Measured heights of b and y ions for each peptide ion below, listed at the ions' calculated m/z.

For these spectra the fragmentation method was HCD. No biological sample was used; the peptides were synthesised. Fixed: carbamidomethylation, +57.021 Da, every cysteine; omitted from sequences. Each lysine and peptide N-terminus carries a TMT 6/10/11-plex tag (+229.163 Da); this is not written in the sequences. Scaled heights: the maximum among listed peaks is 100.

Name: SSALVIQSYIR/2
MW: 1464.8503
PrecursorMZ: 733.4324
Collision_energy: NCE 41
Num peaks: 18
175.12 58 y1
288.20 9 y2
317.20 20 b1
404.23 21 b2
451.27 5 y3
475.27 42 b3
538.30 10 y4
588.36 88 b4
666.36 8 y5
687.42 100 b5
779.44 14 y6
800.51 31 b6
878.51 12 y7
928.57 11 b7
991.59 9 y8
1015.60 6 b8
1062.63 8 y9
1149.66 14 y10

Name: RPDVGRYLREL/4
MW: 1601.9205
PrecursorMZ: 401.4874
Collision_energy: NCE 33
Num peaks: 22
132.10 8 y1
193.64 26 b1²⁺
299.68 100 b3²⁺
304.19 28 b6³⁺
347.20 5 y5²⁺
349.21 13 b4²⁺
377.72 16 b5²⁺
396.23 11 b8³⁺
406.56 11 y10³⁺
417.25 29 y3
425.25 5 y6²⁺
448.27 8 b9³⁺
453.76 33 y7²⁺
455.77 2 b6²⁺
491.28 5 b10³⁺
503.30 93 y8²⁺
530.33 21 y4
560.81 21 y9²⁺
593.85 5 b8²⁺
598.35 3 b3
609.34 19 y10²⁺
693.39 12 y5

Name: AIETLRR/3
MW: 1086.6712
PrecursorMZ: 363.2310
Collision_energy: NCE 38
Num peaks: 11
175.12 100 y1
222.66 3 y3²⁺
273.18 17 y4²⁺
301.21 70 b1
337.70 4 y5²⁺
394.24 8 y6²⁺
414.29 44 b2
543.33 19 b3
545.35 4 y4
644.38 6 b4
674.39 6 y5

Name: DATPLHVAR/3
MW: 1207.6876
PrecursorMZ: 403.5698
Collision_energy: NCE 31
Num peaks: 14
175.12 19 y1
241.65 33 y4²⁺
246.16 15 y2
298.19 1 y5²⁺
345.22 40 y3
346.71 5 y6²⁺
416.23 33 b2
432.74 2 b6²⁺
482.28 70 y4
517.28 100 b3
595.37 16 y5
614.33 3 b4
692.42 12 y6
727.42 19 b5

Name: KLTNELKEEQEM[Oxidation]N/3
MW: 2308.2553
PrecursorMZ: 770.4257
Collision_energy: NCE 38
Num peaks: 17
133.06 20 y1
280.10 22 y2
294.22 41 b1²⁺
350.76 41 b2²⁺
401.28 37 b3²⁺
458.31 29 b4²⁺
522.83 100 b5²⁺
579.37 30 b6²⁺
587.43 47 b1
700.51 13 b2
758.00 42 b7²⁺
822.52 31 b8²⁺
887.04 47 b9²⁺
915.60 10 b4
951.07 30 b10²⁺
1015.59 23 b11²⁺
1157.73 16 b6

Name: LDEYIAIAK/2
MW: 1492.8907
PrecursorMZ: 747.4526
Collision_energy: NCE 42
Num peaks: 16
343.25 38 b1
376.28 63 y1
447.31 69 y2
458.28 100 b2
560.40 25 y3
587.32 80 b3
631.43 35 y4
744.52 11 y5
750.39 65 b4
863.47 37 b5
907.58 6 y6
934.51 37 b6
1036.62 4 y7
1047.59 9 b7
1118.63 3 b8
1151.65 3 y8

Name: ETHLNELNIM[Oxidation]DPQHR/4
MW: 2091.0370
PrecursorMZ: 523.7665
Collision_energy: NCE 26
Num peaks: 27
175.12 11 y1
269.15 56 y4²⁺
299.16 26 b3²⁺
312.18 7 y2
326.66 4 y5²⁺
355.71 11 b4²⁺
359.21 7 b1
400.18 7 y6²⁺
412.73 15 b5²⁺
440.24 7 y3
456.72 7 y7²⁺
460.26 7 b2
477.25 37 b6²⁺
513.74 7 y8²⁺
533.79 26 b7²⁺
537.29 67 y4
570.28 4 y9²⁺
590.81 100 b8²⁺
597.32 26 b3
634.81 4 y10²⁺
647.35 33 b9²⁺
652.32 30 y5
691.83 15 y11²⁺
710.40 4 b4
748.37 4 y12²⁺
778.38 15 b11²⁺
799.35 15 y6

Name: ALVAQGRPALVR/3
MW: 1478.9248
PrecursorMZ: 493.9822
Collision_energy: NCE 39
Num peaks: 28
175.12 96 y1
274.19 5 y2
278.18 17 y5²⁺
301.21 27 b1
356.23 3 y6²⁺
384.75 5 y7²⁺
387.27 7 y3
414.29 66 b2
448.77 3 y8²⁺
458.31 13 y4
463.29 37 b7²⁺
484.29 7 y9²⁺
511.82 2 b8²⁺
513.36 75 b3
533.83 15 y10²⁺
547.34 40 b9²⁺
555.36 100 y5
584.40 44 b4
590.37 47 y11²⁺
603.88 72 b10²⁺
653.41 27 b11²⁺
711.46 1 y6
712.46 9 b5
768.48 3 y7
769.48 6 b6
925.58 1 b7
967.58 2 y9
1022.63 2 b8

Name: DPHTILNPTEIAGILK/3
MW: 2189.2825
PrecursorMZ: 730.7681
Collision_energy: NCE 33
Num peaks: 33
290.16 9 b3²⁺
340.68 41 b4²⁺
345.20 47 b1
376.28 46 y1
397.22 26 b5²⁺
442.25 2 b2
453.77 23 b6²⁺
489.36 68 y2
510.79 71 b7²⁺
559.31 10 b8²⁺
579.31 10 b3
585.87 5 y9²⁺
602.44 19 y3
609.84 13 b9²⁺
659.47 100 y4
674.36 68 b10²⁺
680.36 10 b4
730.50 75 y5
730.90 22 b11²⁺
766.42 12 b12²⁺
793.44 16 b5
794.93 11 b13²⁺
843.59 23 y6
851.47 1 b14²⁺
906.52 21 b6
923.55 2 y15²⁺
972.63 12 y7
1020.57 36 b7
1073.68 4 y8
1170.73 14 y9
1284.77 4 y10
1347.71 2 b10
1397.86 1 y11

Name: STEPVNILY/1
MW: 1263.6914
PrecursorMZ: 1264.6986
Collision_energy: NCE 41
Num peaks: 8
182.08 1 y1
317.20 47 b1
418.25 48 b2
547.29 100 b3
644.35 41 b4
743.41 22 b5
857.46 30 b6
970.54 1 b7